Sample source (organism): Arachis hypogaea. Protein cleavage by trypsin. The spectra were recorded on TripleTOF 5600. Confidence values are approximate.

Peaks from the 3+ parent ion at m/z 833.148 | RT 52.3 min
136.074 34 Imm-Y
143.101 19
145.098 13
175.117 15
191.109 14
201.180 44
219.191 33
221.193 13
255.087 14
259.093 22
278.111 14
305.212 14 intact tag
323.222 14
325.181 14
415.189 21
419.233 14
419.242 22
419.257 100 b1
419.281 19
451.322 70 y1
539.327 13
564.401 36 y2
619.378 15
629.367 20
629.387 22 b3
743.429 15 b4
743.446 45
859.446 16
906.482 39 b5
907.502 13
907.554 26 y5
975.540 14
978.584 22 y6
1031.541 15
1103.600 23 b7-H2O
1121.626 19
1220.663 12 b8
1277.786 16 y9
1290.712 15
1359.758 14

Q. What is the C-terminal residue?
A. The residue is lysine (K).

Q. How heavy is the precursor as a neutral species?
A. Subtract 1.00728 from the m/z and multiply the result by 3: 2496.422 Da.

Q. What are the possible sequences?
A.
- (itraq8)-NPLNYSQVSVLADDILK(itraq8) (near certain)

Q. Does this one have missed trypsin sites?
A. It has none.

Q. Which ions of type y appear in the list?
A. y1, y2, y5, y6 and y9.

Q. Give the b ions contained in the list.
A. b1, b3, b4, b5 and b8.

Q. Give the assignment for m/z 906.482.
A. At m/z 906.482: b5, corresponding to the first 5 residues (NPLNY), charge 1+.